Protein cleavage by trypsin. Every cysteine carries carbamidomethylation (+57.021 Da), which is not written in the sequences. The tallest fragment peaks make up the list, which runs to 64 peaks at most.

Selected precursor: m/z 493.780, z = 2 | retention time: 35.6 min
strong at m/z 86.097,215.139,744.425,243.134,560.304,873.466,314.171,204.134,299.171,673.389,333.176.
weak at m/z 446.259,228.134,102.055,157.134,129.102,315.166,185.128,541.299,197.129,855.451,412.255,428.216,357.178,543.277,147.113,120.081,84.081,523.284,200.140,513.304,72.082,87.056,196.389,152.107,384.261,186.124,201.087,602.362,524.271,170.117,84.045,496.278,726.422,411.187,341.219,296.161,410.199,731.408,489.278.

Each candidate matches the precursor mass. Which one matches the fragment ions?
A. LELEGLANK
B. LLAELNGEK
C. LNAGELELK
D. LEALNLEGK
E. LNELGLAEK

The answer is LEALNLEGK, option D. Matched b and y ions per candidate: 4 for A, 4 for B, 4 for C, 11 for D and 4 for E.

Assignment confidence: 99%
Fragment assignments: 147.113 (y1 +K); 204.134 (y2 +G); 333.176 (y3 +E); 446.259 (y4 +L); 560.304 (y5 +N); 673.389 (y6 +L); 744.425 (y7 +A); 873.466 (y8 +E); 243.134 (b2 +LE); 314.171 (b3 +A); 541.299 (b5 +LN); 129.102 (y1-H2O); 186.124 (y2-H2O); 315.166 (y3-H2O); 543.277 (y5-NH3); 726.422 (y7-H2O); 855.451 (y8-H2O); 296.161 (b3-H2O); 523.284 (b5-H2O); 524.271 (b5-NH3); 215.139 (a2); 513.304 (a5); 157.134 (int(AL-CO)); 185.128 (int(AL)); 200.140 (int(LN-CO)); 201.087 (int(EA)); 228.134 (int(LN)); 299.171 (int(ALN)); 341.219 (int(LNL)); 357.178 (int(NLE)); 412.255 (int(ALNL)); 428.216 (int(EALN)); 84.045 (imm E-H2O); 84.081 (imm K-NH3); 86.097 (imm L/I); 87.056 (imm N); 102.055 (imm E)